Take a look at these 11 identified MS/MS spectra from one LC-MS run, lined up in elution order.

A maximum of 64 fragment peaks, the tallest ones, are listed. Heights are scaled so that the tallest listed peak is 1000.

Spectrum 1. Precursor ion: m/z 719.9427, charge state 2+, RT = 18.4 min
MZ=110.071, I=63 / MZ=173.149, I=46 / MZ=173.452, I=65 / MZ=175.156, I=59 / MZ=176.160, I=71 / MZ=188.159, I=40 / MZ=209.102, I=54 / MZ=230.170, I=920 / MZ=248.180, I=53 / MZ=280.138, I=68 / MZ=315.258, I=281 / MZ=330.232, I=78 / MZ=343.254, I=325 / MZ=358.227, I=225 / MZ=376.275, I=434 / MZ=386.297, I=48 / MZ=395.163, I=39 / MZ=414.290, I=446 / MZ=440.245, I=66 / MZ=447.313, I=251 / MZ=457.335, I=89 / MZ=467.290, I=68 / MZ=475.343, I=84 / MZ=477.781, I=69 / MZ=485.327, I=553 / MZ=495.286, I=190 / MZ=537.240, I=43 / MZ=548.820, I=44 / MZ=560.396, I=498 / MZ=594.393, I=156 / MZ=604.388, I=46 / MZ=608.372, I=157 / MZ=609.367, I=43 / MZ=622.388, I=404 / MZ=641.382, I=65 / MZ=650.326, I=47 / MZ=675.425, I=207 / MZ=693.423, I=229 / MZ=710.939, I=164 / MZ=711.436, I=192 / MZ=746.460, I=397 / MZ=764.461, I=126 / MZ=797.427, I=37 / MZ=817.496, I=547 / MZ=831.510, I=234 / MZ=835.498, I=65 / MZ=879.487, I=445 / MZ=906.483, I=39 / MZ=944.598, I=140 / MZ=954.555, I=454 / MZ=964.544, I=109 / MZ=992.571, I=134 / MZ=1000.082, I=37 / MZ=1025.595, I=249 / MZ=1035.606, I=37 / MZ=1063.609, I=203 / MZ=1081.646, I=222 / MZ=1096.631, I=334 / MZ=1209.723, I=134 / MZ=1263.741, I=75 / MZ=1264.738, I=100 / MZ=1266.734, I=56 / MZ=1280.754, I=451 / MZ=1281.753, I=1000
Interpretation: [TMT6plex]-IAAHAADLAK[TMT6plex] (confidence 99%)
Precursor mass error: -0.1 ppm
Bond coverage: 9 of 9
Identified fragments:
  110.07 H immonium
  209.10 internal-AH
  230.17 intact tag
  280.14 internal-AAH
  315.26 a_1
  343.25 b_1
  376.28 y_1
  386.30 a_2
  414.29 b_2
  440.25 b_7++
  447.31 y_2
  457.34 a_3
  477.78 y_7++
  485.33 b_3
  548.82 y_9++
  560.40 y_3
  594.39 a_4
  622.39 b_4
  675.43 y_4
  693.42 b_5
  710.94 p-H2O++
  711.44 p-H2O++ isotope
  746.46 y_5
  764.46 b_6
  817.50 y_6
  879.49 b_7
  954.56 y_7
  992.57 b_8
  1025.60 y_8
  1063.61 b_9
  1096.63 y_9

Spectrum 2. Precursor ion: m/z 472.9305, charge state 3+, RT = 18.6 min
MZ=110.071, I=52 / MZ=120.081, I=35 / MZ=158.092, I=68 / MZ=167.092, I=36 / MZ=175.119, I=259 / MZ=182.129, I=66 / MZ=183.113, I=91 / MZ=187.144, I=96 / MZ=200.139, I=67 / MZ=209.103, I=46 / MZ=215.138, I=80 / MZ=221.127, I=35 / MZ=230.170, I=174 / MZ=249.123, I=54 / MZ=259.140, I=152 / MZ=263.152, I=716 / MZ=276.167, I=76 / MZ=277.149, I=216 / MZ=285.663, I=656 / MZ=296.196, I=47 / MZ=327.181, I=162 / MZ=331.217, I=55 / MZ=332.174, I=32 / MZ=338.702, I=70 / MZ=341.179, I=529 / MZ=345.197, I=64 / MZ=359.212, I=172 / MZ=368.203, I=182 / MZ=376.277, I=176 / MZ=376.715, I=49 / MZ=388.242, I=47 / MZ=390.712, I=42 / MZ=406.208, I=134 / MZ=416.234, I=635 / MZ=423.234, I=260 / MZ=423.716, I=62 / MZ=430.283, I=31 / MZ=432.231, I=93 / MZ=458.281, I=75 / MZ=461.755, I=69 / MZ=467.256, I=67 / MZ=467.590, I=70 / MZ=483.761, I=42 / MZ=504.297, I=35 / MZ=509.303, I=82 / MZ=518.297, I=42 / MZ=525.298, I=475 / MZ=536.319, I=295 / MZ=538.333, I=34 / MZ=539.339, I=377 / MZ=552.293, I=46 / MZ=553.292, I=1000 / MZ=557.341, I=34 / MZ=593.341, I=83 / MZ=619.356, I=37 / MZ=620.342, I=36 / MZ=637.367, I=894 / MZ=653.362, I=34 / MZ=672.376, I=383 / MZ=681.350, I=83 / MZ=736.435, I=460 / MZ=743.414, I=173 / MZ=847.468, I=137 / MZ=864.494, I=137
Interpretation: [TMT6plex]-EGHQVTLFTR (confidence 99%)
Precursor mass error: -1.9 ppm
Bond coverage: 9 of 9
Identified fragments:
  110.07 H immonium
  120.08 F immonium
  158.09 y_1-NH3
  175.12 y_1
  187.14 internal-TL-CO
  215.14 internal-TL
  221.13 internal-FT-CO
  230.17 intact tag
  249.12 internal-FT
  259.14 y_2-NH3
  276.17 y_2
  277.15 b_3++
  331.22 a_1
  332.17 b_4-H2O++
  341.18 b_4++
  359.21 b_1
  388.24 a_2
  390.71 b_5++
  406.21 y_3-NH3
  416.23 b_2
  423.23 y_3
  432.23 b_6-H2O++
  467.26 p-NH3+++
  467.59 p-NH3+++ isotope
  525.30 a_3
  536.32 y_4
  553.29 b_3
  619.36 y_5-H2O
  620.34 y_5-NH3
  637.37 y_5
  681.35 b_4
  736.44 y_6
  847.47 y_7-NH3
  864.49 y_7

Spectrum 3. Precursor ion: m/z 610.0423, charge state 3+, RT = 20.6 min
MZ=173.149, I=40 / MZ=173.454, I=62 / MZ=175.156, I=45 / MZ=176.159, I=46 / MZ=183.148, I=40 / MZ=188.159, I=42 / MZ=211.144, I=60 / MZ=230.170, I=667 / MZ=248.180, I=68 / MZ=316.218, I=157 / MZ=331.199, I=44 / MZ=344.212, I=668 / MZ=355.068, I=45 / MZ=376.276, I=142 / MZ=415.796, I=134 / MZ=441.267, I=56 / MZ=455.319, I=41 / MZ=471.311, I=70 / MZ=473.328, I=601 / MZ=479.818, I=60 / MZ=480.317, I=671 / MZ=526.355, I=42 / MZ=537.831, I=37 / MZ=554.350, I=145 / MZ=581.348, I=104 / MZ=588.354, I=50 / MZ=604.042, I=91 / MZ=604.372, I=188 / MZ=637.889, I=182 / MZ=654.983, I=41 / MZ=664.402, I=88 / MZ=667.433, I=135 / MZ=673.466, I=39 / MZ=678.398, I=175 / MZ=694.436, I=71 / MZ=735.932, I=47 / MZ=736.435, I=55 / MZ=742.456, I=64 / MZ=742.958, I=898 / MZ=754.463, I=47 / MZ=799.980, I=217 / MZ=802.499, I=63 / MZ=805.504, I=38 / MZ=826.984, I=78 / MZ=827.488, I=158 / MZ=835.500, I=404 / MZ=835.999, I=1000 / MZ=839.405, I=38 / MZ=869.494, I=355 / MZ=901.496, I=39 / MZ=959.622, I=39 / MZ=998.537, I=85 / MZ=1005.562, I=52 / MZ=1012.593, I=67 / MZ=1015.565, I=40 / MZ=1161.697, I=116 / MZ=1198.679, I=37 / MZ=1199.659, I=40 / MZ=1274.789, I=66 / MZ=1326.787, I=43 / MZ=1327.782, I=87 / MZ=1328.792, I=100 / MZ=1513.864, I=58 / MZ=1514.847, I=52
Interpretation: [TMT6plex]-NPLLSDEK[TMT6plex]PK[TMT6plex] (confidence 99%)
Precursor mass error: -1.3 ppm
Bond coverage: 9 of 9
Identified fragments:
  183.15 internal-PL-CO
  211.14 internal-PL
  230.17 intact tag
  316.22 a_1
  344.21 b_1
  376.28 y_1
  415.80 y_3++
  441.27 b_2
  455.32 y_2-H2O
  471.31 y_4-H2O++
  473.33 y_2
  480.32 y_4++
  526.36 a_3
  537.83 y_5++
  554.35 b_3
  581.35 y_6++
  604.04 p-H2O+++
  604.37 p-NH3+++
  637.89 y_7++
  667.43 b_4
  678.40 b_8++
  694.44 y_8++
  742.96 y_9++
  754.46 b_5
  869.49 b_6
  959.62 y_4
  998.54 b_7
  1161.70 y_6

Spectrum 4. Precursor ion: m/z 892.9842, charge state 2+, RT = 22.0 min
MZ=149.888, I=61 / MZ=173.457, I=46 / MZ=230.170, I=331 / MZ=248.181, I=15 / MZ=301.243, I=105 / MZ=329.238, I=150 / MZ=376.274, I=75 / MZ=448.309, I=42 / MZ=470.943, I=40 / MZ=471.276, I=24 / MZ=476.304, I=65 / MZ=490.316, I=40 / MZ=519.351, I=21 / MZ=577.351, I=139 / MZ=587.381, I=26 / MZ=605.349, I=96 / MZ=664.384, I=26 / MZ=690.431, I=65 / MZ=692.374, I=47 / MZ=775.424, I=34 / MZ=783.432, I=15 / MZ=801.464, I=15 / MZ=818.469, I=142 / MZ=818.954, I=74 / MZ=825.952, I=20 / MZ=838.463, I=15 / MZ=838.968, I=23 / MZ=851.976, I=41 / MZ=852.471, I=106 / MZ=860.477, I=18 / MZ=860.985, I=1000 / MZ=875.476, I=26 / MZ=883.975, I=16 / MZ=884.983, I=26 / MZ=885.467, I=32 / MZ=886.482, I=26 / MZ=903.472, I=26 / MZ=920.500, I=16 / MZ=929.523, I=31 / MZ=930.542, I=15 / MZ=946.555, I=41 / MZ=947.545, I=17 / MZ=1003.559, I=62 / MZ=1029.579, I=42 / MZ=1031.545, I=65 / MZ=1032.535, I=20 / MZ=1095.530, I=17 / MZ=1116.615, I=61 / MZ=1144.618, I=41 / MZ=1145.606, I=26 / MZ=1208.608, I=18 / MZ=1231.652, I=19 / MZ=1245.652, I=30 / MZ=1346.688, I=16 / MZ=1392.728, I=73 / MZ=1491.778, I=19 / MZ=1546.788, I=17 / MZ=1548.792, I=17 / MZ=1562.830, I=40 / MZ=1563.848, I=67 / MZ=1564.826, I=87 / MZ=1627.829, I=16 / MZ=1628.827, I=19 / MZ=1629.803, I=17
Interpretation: [TMT6plex]-VFESM[Oxidation]QQLSNK[TMT6plex] (confidence 99%)
Precursor mass error: -0.3 ppm
Bond coverage: 9 of 10
Identified fragments:
  230.17 intact tag
  301.24 a_1
  329.24 b_1
  376.27 y_1
  448.31 a_2
  476.30 b_2
  490.32 y_2
  577.35 y_3
  605.35 b_3
  664.38 a_4
  690.43 y_4
  692.37 b_4
  801.46 y_5-NH3
  860.99 p-CH4SO++
  883.98 p-H2O++
  903.47 b_6-CH4SO
  929.52 y_6-NH3
  946.56 y_6
  1029.58 y_7-CH4SO
  1095.53 b_7
  1116.62 y_8-CH4SO
  1144.62 b_8-CH4SO
  1208.61 b_8
  1231.65 b_9-CH4SO
  1245.65 y_9-CH4SO
  1392.73 y_10-CH4SO

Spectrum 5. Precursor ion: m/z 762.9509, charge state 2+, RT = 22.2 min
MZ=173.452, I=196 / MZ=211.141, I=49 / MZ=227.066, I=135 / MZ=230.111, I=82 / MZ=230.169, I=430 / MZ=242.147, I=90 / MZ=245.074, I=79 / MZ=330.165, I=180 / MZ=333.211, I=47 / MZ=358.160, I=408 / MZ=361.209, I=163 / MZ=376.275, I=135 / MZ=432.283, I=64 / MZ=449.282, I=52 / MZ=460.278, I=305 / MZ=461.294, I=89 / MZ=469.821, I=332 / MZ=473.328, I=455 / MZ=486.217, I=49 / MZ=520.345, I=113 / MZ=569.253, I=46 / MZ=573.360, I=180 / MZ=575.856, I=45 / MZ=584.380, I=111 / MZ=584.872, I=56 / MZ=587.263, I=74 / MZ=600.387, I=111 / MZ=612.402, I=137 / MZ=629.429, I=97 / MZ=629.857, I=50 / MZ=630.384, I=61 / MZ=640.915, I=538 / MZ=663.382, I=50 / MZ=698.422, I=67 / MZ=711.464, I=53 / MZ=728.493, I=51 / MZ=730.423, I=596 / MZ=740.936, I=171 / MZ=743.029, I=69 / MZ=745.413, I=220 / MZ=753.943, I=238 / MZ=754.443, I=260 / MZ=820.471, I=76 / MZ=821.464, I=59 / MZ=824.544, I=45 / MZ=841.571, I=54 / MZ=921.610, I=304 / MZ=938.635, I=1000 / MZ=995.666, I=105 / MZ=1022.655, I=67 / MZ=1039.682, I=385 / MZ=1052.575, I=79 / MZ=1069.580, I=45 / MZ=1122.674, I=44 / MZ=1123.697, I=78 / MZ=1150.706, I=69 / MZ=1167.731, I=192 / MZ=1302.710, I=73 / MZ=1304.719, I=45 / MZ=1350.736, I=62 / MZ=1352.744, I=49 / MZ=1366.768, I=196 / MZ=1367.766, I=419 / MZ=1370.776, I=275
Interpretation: [Acetyl]-SDLQTPLVRPK[TMT6plex] (confidence 99%)
Precursor mass error: -0.1 ppm
Bond coverage: 10 of 10
Identified fragments:
  211.14 internal-PL
  227.07 b_2-H2O
  230.11 internal-QT
  230.17 intact tag
  242.15 internal-LQ
  245.07 b_2
  330.17 a_3
  358.16 b_3
  376.28 y_1
  469.82 y_6++
  473.33 y_2
  486.22 b_4
  520.35 y_7++
  569.25 b_5-H2O
  575.86 y_8-NH3++
  584.38 y_8++
  587.26 b_5
  612.40 y_3-NH3
  629.43 y_3
  640.92 y_9++
  698.42 y_10++
  711.46 y_4-NH3
  728.49 y_4
  753.94 p-H2O++
  754.44 p-NH3++
  824.54 y_5-NH3
  841.57 y_5
  921.61 y_6-NH3
  938.64 y_6
  1022.66 y_7-NH3
  1039.68 y_7
  1052.58 b_9
  1150.71 y_8-NH3
  1167.73 y_8

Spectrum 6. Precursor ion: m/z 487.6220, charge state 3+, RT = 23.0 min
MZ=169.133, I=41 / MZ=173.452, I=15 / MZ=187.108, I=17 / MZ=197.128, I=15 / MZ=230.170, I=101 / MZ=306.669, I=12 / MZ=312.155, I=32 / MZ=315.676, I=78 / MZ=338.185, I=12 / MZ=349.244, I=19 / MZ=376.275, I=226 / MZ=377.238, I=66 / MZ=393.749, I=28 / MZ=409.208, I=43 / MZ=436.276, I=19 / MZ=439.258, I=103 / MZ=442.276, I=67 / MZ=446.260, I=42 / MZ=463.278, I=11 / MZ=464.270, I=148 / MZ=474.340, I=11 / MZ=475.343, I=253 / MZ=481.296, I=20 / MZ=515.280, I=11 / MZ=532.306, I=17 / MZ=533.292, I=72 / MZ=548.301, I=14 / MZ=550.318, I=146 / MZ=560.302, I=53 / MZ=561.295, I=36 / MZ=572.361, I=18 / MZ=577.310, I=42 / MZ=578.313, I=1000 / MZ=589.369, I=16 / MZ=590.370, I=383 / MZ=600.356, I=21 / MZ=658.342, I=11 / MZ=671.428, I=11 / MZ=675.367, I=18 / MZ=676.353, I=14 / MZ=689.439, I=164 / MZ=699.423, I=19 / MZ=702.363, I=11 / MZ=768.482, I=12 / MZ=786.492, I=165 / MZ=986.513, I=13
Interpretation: [TMT6plex]-FSNPPVDVK[TMT6plex] (confidence 99%)
Precursor mass error: +0.1 ppm
Bond coverage: 8 of 8
Identified fragments:
  169.13 internal-PV-CO
  197.13 internal-PV
  230.17 intact tag
  312.16 internal-PVD
  349.24 a_1
  376.28 y_1
  377.24 b_1
  393.75 y_5++
  409.21 internal-PPVD
  436.28 a_2
  442.28 y_6++
  446.26 b_2-H2O
  464.27 b_2
  475.34 y_2
  550.32 a_3
  560.30 b_3-H2O
  572.36 y_3-H2O
  578.31 b_3
  590.37 y_3
  658.34 b_4-NH3
  671.43 y_4-H2O
  675.37 b_4
  689.44 y_4
  768.48 y_5-H2O
  786.49 y_5
  986.51 b_7

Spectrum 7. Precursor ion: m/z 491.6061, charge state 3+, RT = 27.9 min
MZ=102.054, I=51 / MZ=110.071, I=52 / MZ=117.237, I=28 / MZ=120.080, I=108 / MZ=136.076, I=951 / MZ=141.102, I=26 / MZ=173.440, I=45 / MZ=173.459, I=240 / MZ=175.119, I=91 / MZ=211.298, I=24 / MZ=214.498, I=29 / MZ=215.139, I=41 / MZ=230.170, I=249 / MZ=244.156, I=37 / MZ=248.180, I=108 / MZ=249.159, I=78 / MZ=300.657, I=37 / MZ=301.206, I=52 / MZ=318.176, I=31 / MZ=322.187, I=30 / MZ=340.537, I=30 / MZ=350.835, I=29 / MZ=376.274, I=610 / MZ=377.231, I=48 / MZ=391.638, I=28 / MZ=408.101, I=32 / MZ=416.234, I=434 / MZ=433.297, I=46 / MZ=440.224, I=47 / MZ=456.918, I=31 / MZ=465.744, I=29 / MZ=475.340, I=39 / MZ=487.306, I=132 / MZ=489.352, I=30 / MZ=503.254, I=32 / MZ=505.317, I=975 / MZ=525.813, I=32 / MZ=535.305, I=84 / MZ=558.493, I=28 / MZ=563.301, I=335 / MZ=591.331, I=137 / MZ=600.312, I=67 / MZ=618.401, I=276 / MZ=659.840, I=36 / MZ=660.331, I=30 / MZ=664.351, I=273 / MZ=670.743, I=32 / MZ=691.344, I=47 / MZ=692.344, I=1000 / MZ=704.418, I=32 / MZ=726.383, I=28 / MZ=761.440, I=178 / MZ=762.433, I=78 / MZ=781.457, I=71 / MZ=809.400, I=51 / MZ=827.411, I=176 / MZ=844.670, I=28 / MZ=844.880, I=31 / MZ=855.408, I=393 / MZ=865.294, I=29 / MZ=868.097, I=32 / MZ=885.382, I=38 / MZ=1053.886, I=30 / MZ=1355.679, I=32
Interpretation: [TMT6plex]-ADFEYLEK[TMT6plex] (confidence 99%)
Precursor mass error: +0.0 ppm
Bond coverage: 7 of 7
Identified fragments:
  102.05 E immonium
  120.08 F immonium
  136.08 Y immonium
  230.17 intact tag
  244.16 y_2-H2O++
  301.21 b_1
  376.27 y_1
  416.23 b_2
  487.31 y_2-H2O
  505.32 y_2
  535.31 a_3
  563.30 b_3
  618.40 y_3
  664.35 a_4
  692.34 b_4
  781.46 y_4
  827.41 a_5
  855.41 b_5

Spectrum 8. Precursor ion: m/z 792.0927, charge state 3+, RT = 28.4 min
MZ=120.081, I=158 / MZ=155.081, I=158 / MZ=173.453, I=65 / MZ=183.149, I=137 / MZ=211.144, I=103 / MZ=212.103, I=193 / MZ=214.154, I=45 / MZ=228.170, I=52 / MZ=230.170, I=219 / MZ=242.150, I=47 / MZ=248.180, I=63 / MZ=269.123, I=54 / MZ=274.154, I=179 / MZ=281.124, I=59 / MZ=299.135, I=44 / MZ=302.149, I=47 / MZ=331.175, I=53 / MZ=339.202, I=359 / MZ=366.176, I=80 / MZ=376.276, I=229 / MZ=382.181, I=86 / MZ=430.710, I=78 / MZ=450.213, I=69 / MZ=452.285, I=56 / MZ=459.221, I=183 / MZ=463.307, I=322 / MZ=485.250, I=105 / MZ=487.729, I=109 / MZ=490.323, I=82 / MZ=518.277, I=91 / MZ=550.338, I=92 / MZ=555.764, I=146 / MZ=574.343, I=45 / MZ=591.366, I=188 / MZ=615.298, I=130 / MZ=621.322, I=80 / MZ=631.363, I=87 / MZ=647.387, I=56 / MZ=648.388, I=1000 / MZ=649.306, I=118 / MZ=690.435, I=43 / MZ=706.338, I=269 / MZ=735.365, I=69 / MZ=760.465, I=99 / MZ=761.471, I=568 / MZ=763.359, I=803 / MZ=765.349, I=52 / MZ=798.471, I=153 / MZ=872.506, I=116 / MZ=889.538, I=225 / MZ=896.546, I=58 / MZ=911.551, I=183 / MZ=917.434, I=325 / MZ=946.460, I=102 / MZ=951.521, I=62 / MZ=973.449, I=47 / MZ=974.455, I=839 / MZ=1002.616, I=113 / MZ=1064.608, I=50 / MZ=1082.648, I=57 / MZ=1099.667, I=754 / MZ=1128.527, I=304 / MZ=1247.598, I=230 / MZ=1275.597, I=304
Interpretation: [TMT6plex]-SSGGMGGPGGPGFPLQIGQSK[TMT6plex] (confidence 99%)
Precursor mass error: +1.9 ppm
Bond coverage: 13 of 20
Identified fragments:
  120.08 F immonium
  155.08 internal-GP
  183.15 internal-PL-CO
  211.14 internal-PL
  212.10 internal-GGP
  214.15 internal-LQ-CO
  230.17 intact tag
  242.15 internal-LQ
  269.12 internal-GGPG
  302.15 internal-PGF
  339.20 internal-PLQ
  366.18 internal-PGGPG
  376.28 y_1
  452.29 internal-PLQI
  463.31 y_2
  518.28 b_4
  550.34 y_8++
  574.34 y_3-NH3
  591.37 y_3
  631.36 y_4-NH3
  648.39 y_4
  706.34 b_6
  735.37 a_7
  761.47 y_5
  763.36 b_7
  872.51 y_6-NH3
  917.43 b_9
  946.46 a_10
  974.46 b_10
  1002.62 y_7
  1082.65 y_8-NH3
  1099.67 y_8
  1128.53 b_12
  1247.60 a_13
  1275.60 b_13

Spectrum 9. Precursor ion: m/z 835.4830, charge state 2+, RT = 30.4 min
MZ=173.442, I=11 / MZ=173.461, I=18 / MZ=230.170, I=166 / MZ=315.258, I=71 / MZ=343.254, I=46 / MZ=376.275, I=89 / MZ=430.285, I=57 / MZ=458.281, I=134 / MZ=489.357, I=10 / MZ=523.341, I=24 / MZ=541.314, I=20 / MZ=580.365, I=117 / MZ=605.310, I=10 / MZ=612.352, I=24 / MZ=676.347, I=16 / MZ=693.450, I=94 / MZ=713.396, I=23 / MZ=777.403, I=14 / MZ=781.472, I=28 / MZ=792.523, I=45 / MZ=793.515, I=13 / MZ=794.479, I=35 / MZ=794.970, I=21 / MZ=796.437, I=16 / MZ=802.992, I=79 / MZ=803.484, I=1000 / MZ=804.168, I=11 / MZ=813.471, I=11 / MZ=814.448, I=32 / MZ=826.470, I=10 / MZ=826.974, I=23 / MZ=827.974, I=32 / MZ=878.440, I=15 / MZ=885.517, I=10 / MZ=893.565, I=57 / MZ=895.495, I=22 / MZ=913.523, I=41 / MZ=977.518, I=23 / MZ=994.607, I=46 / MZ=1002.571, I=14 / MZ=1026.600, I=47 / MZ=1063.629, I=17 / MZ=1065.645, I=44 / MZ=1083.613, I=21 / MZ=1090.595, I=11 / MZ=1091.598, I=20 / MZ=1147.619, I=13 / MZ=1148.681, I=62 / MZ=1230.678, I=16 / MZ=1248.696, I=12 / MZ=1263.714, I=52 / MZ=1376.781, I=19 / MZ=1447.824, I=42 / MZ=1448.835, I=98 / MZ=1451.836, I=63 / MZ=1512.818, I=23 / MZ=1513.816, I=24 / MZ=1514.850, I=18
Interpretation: [TMT6plex]-IDM[Oxidation]ATTVLGFK[TMT6plex] (confidence 99%)
Precursor mass error: -0.7 ppm
Bond coverage: 10 of 10
Identified fragments:
  230.17 intact tag
  315.26 a_1
  343.25 b_1
  376.28 y_1
  430.29 a_2
  458.28 b_2
  523.34 y_2
  541.31 b_3-CH4SO
  580.37 y_3
  605.31 b_3
  612.35 b_4-CH4SO
  676.35 b_4
  693.45 y_4
  777.40 b_5
  792.52 y_5
  803.48 p-CH4SO++
  814.45 b_6-CH4SO
  826.47 p-H2O++
  826.97 p-NH3++
  878.44 b_6
  893.57 y_6
  913.52 b_7-CH4SO
  977.52 b_7
  994.61 y_7
  1026.60 b_8-CH4SO
  1065.65 y_8
  1090.60 b_8
  1147.62 b_9
  1148.68 y_9-CH4SO
  1263.71 y_10-CH4SO

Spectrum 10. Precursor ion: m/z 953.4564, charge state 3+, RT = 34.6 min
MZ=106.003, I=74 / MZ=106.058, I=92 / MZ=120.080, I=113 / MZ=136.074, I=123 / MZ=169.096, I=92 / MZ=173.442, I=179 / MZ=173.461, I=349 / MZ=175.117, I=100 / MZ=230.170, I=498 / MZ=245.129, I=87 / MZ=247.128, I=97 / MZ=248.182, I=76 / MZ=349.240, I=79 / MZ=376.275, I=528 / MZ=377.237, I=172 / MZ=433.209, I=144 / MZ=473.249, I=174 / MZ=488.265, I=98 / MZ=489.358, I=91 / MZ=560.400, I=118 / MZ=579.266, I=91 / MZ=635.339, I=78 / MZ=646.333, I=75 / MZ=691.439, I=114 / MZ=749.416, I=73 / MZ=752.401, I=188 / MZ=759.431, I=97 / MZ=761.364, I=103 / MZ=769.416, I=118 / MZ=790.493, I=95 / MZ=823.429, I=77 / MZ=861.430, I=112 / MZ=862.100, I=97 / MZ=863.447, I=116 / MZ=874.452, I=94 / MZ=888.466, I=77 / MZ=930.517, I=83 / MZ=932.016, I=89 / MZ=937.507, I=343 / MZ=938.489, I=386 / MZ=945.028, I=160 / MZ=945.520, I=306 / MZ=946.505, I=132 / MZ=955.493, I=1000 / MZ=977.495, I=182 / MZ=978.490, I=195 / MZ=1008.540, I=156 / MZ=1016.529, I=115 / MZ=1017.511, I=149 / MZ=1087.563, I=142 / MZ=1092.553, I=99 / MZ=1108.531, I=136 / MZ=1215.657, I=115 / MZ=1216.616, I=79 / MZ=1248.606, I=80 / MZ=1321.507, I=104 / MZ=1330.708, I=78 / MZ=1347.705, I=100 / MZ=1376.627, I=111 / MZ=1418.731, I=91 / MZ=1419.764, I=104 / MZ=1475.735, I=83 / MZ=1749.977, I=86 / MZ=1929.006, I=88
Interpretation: [TMT6plex]-QYNLDNMM[Oxidation]DGFYIAPAFMDK[TMT6plex] (confidence 85%)
Precursor mass error: -2.0 ppm
Bond coverage: 8 of 19
Identified fragments:
  120.08 F immonium
  136.07 Y immonium
  230.17 intact tag
  376.28 y_1
  635.34 b_3
  769.42 y_4
  823.43 y_5-NH3
  863.45 b_5
  937.51 y_6
  977.50 b_6
  978.49 b_6 isotope
  1008.54 y_7
  1108.53 b_7
Further peaks fit a co-eluting peptide: [TMT6plex]-SGNASLEEVVMALK[TMT6plex], 2+, precursor 953.54. Ions: b_3 488.27, y_2 489.36, y_3 560.40, y_4 691.44, b_7 888.47, b_8 1017.51

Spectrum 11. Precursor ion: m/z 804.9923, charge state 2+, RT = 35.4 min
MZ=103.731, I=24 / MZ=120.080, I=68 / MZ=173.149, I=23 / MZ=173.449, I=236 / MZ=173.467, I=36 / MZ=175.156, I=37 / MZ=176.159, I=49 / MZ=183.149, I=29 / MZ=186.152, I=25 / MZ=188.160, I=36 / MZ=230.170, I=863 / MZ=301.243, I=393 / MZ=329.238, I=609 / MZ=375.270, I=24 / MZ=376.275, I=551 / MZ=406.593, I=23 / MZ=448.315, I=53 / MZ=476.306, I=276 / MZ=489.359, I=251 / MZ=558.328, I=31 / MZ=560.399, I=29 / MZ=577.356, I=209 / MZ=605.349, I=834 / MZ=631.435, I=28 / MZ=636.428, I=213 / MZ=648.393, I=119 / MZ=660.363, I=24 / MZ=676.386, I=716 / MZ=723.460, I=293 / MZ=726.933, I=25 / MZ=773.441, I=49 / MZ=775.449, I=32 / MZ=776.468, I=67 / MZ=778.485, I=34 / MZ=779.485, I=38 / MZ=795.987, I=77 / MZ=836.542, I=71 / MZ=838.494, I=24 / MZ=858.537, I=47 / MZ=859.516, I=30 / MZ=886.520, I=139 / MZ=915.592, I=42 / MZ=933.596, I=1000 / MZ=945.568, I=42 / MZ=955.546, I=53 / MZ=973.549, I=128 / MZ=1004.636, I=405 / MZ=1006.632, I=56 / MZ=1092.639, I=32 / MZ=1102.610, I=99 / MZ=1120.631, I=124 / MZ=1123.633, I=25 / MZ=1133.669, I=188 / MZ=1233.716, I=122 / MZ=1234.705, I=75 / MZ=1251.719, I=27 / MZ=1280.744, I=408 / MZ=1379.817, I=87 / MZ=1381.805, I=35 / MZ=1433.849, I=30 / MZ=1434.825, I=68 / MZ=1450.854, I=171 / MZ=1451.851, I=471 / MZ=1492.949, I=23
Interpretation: [TMT6plex]-VFEAPLSFLK[TMT6plex] (confidence 99%)
Precursor mass error: +0.5 ppm
Bond coverage: 9 of 9
Identified fragments:
  120.08 F immonium
  230.17 intact tag
  301.24 a_1
  329.24 b_1
  376.28 y_1
  448.32 a_2
  476.31 b_2
  489.36 y_2
  558.33 internal-PLSFL
  577.36 a_3
  605.35 b_3
  636.43 y_3
  648.39 a_4
  676.39 b_4
  723.46 y_4
  773.44 b_5
  795.99 p-H2O++
  836.54 y_5
  886.52 b_6
  915.59 y_6-H2O
  933.60 y_6
  955.55 b_7-H2O
  973.55 b_7
  1004.64 y_7
  1102.61 b_8-H2O
  1120.63 b_8
  1133.67 y_8
  1233.72 b_9
  1280.74 y_9

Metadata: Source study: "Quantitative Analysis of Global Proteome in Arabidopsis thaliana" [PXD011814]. The sample derives from Arabidopsis thaliana. The digestion used trypsin. Note that the data were acquired on Q Exactive with HCD fragmentation.